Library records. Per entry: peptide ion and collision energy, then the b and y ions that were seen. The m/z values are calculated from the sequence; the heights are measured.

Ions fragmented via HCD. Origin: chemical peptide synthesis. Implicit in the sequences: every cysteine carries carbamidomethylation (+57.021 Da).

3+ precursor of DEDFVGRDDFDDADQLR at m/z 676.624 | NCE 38
(175.1190 580) y1+|(245.0768 940) b2+|(288.2030 120) y2+|(360.1038 850) b3+|(416.2616 1000) y3+|(531.2885 270) y4+|(602.3256 810) y5+|(711.8159 580) y12++|(717.3526 570) y6+|(761.3500 520) y13++
(832.3795 340) y7+|(834.8843 430) y14++|(892.3977 350) y15++|(979.4479 270) y8+|(1049.4170 160) b9+|(1094.4749 160) y9+|(1209.5018 170) y10+

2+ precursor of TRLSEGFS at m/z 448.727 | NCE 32
(106.0499 350) y1+|(253.1183 70) y2+|(258.1561 50) b2+|(371.2401 20) b3+|(458.2722 50) b4+|(587.3148 180) b5+|(644.3362 1000) b6+|(791.4046 240) b7+

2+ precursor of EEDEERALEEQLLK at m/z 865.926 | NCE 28
(147.1128 780) y1+|(259.0925 150) b2+|(260.1969 950) y2+|(373.2809 380) y3+|(374.1194 40) b3+|(501.3395 290) y4+|(503.1620 50) b4+|(550.3271 110) y9++|(551.2384 80) b9++|(614.8484 330) y10++
(615.7596 240) b10++|(630.3821 340) y5+|(632.2046 30) b5+|(679.3698 740) y11++|(679.7889 1000) b11++|(736.3310 550) b12++|(736.8832 480) y12++|(759.4247 150) y6+|(788.3057 130) b6+|(792.8730 140) b13++
(801.4045 350) y13++|(859.3428 90) b7+|(872.5088 100) y7+|(943.5459 120) y8+|(972.4269 270) b8+|(1101.4695 420) b9+|(1228.6896 30) y10+|(1230.5121 440) b10+|(1358.5707 570) b11+|(1471.6547 680) b12+
(1584.7388 490) b13+

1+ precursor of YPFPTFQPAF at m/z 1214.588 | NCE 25
(237.1234 20) y2+|(261.1234 20) b2+|(334.1761 80) y3+|(408.1918 40) b3+|(462.2347 60) y4+|(505.2445 20) b4+|(606.2922 90) b5+|(609.3031 30) y5+|(753.3607 160) b6+|(807.4036 480) y7+
(881.4192 1000) b7+|(954.4720 140) y8+|(978.4720 30) b8+|(1049.5090 140) b9+|(1051.5248 80) y9+

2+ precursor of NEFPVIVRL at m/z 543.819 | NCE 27
(244.0928 370) b2+|(288.2030 20) y2+|(348.7420 170) y6++|(387.2714 30) y3+|(391.1612 280) b3+|(422.2762 120) y7++|(500.3555 60) y4+|(599.4239 60) y5+|(696.4767 1000) y6+|(843.5451 250) y7+

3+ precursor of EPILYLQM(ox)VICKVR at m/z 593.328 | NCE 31
(175.1190 100) y1+|(227.1026 20) b2+|(274.1874 40) y2+|(281.6601 10) y4++|(338.2021 20) y5++|(340.1867 10) b3+|(402.2823 40) y3+|(453.2708 10) b4+|(461.2541 90) y7++|(525.2833 270) y8++
(562.3130 190) y4+|(581.8254 740) y9++|(663.3571 1000) y10++|(675.3970 210) y5+|(719.8991 540) y11++|(774.4655 180) y6+|(776.4411 190) y12++|(921.5009 170) y7+|(1049.5594 90) y8+|(1162.6436 30) y9+

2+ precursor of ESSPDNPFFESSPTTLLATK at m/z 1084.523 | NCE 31
(147.1128 180) y1+|(217.0819 30) b2+|(248.1605 380) y2+|(304.1139 60) b3+|(319.1976 610) y3+|(401.1667 20) b4+|(432.2816 610) y4+|(516.1936 120) b5+|(545.3657 230) y5+|(630.2366 190) b6+
(646.4134 180) y6+|(727.2893 40) b7+|(747.4611 40) y7+|(769.9087 240) y14++|(826.9302 50) y15++|(844.5139 890) y8+|(874.3577 70) b8+|(931.5459 470) y9+|(932.9700 190) y17++|(976.4860 130) y18++
(1018.5779 930) y10+|(1147.6205 890) y11+|(1150.4688 30) b10+|(1294.6890 840) y12+|(1324.5328 20) b12+|(1441.7573 240) y13+|(1538.8101 1000) y14+|(1652.8530 80) y15+|(1767.8800 20) y16+|(1864.9327 20) y17+

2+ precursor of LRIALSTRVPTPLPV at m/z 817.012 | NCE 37
(215.1390 1000) y2+|(270.1924 200) b2+|(328.2231 20) y3+|(383.2765 30) b3+|(425.2758 50) y4+|(456.2929 160) b8++|(567.3977 40) b5+|(604.8773 70) b11++|(623.3763 60) y6+|(653.4037 30) b12++
(654.4297 40) b6+|(709.9457 110) b13++|(722.4447 20) y7+|(758.4721 20) b14++|(760.4696 40) y14++|(878.5458 20) y8+|(911.5785 20) b8+|(1066.6255 70) y10+|(1179.7096 60) y11+|(1250.7467 100) y12+
(1363.8308 160) y13+

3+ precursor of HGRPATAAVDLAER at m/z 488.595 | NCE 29
(175.1190 220) y1+|(176.0980 20) b3++|(195.0876 10) b2+|(244.6450 10) y4++|(260.1429 30) b5++|(302.1585 30) y5++|(304.1616 60) y2+|(310.6668 140) b6++|(346.1854 430) b7++|(351.1888 40) b3+
(351.6927 50) y6++|(375.1987 290) y3+|(381.7039 1000) b8++|(431.2381 270) b9++|(488.2827 910) y4+|(488.7516 950) b10++|(519.2786 20) b5+|(545.2936 120) b11++|(557.2986 20) y11++|(580.8122 70) b12++
(603.3097 900) y5+|(620.3263 40) b6+|(635.3491 30) y12++|(645.3335 50) b13++|(663.8599 600) y13++|(691.3634 160) b7+|(702.3781 300) y6+|(762.4006 340) b8+|(773.4152 180) y7+|(844.4523 60) y8+
(861.4689 20) b9+|(945.5000 20) y9+|(976.4959 50) b10+|(1113.5898 10) y11+

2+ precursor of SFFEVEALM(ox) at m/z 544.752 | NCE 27
(166.0532 1000) y1+|(235.1077 250) b2+|(279.1373 270) y2+|(350.1744 150) y3+|(382.1761 100) b3+|(479.2170 160) y4+|(511.2187 130) b4+|(578.2854 90) y5+|(610.2871 80) b5+|(707.3280 30) y6+
(739.3297 60) b6+|(810.3668 120) b7+|(854.3964 100) y7+|(923.4509 30) b8+

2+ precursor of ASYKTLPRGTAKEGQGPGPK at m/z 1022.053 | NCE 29
(398.2398 1000) y4+|(455.2613 1000) y5+|(640.3413 500) y7+|(900.4736 500) b18++|(1379.7390 500) y14+

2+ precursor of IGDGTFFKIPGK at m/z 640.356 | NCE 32
(147.1128 100) y1+|(171.1128 60) b2+|(204.1343 160) y2+|(286.1397 70) b3+|(301.1870 1000) y3+|(343.1612 20) b4+|(414.2711 120) y4+|(418.7551 40) y7++|(444.2089 20) b5+|(469.2789 10) y8++
(497.7896 90) y9++|(542.3661 70) y5+|(555.3031 60) y10++|(583.8138 160) y11++|(591.2773 30) b6+|(689.4344 130) y6+|(738.3457 30) b7+|(836.5029 120) y7+|(866.4407 250) b8+|(937.5505 20) y8+
(979.5247 190) b9+|(994.5720 50) y9+|(1109.5990 30) y10+|(1133.5990 10) b11+|(1166.6205 100) y11+

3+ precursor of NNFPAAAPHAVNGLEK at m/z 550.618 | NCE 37
(147.1128 210) y1+|(229.0931 1000) b2+|(276.1554 150) y2+|(376.1616 300) b3+|(389.2395 30) y3+|(434.2378 370) y8++|(446.2609 70) y4+|(482.7642 550) y9++|(518.2827 100) y10++|(553.8013 140) y11++
(560.3038 190) y5+|(589.3198 220) y12++|(637.8462 290) y13++|(659.3723 190) y6+|(711.3804 20) y14++|(730.4094 400) y7+|(867.4683 190) y8+|(964.5211 730) y9+|(1035.5582 90) y10+|(1106.5953 90) y11+
(1177.6324 70) y12+